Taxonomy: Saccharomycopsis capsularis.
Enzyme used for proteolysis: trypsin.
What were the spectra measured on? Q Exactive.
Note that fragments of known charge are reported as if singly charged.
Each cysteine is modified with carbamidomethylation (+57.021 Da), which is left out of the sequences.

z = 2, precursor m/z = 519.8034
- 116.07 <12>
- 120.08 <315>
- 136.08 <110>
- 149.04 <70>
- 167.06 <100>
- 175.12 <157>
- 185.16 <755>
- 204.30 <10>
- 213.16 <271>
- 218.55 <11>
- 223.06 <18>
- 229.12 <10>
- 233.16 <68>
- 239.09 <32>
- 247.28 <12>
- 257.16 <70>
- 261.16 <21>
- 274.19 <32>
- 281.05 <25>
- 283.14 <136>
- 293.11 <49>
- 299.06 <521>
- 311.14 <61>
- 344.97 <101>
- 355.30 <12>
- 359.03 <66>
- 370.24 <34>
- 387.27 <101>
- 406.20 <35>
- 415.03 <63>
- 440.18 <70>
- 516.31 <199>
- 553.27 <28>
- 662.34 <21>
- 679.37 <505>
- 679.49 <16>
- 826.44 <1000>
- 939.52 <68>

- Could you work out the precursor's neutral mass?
  1037.592 Da, found by subtracting 1.00728 from the m/z and multiplying the difference by 2.

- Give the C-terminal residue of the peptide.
  Residue: arginine (R).

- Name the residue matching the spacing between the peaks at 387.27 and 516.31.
  The two peaks differ by 129.04; this matches glutamate (E), residue mass 129.04.

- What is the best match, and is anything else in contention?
  VLFYELVR
Match probability: 0.99

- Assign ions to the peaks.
  imm(F) = 120.08 | imm(Y) = 136.08 | y1 = 175.12 | a2 = 185.16 | b2 = 213.16 | int. LF-CO = 233.16 | y2-NH3 = 257.16 | int. LF = 261.16 | y2 = 274.19 | int. FY-CO = 283.14 | int. YE = 293.11 | int. FY = 311.14 | y3-NH3 = 370.24 | y3 = 387.27 | int. YEL = 406.20 | int. FYE = 440.18 | y4 = 516.31 | int. LFYE = 553.27 | y5-NH3 = 662.34 | y5 = 679.37 | y6 = 826.44 | y7 = 939.52

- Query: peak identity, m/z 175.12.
  m/z 175.12 is due to y1, that is, the last residue (R), charge 1+.

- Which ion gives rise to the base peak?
  m/z 826.44 corresponds to y6, i.e. the last 6 residues (FYELVR), charge 1+.